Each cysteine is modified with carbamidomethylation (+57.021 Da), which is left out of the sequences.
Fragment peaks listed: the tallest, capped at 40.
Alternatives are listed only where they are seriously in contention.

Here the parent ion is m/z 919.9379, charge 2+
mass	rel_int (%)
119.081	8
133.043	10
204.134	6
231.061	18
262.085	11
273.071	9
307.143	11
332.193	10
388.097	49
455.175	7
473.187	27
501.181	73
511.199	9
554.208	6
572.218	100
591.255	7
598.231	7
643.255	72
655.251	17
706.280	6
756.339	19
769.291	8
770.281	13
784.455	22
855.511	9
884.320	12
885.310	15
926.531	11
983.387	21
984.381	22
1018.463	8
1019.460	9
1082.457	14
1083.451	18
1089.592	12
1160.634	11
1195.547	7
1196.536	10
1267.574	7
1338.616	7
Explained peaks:
y2+ +GK 204.134
y3+ +Q 332.193
y7+ 784.455
y9+ +AA 926.531
y10+ +Y 1089.592
y11+ +A 1160.634
b2+ +TC 262.085
b9+ 984.381
imm. C(cam) 133.043
Candidates, best first: {"TCCGSLAYAAPELIQGK": "90%"}
Chemical formula: C78H127N21O26S2
Calculated monoisotopic mass: 1837.8703 Da
Precursor mass error: -4.9 ppm
Explained intensity: 16%
Bonds covered: 8 of 16
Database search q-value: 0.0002
Species: Homo sapiens
Order taken from the database: T1-C2, C3-L6, P11-I14, G16-K17

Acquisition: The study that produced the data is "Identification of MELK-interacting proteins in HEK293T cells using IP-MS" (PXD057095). The analysed material came from Homo sapiens. Recorded for this sample: strain: HEK293T; material: cell lysate; extract: anti-FLAG immunoprecipitate, 3×FLAG peptide eluate; time: 48 h after transfection. Enzyme: trypsin. Which instrument and fragmentation? Q Exactive HF and HCD.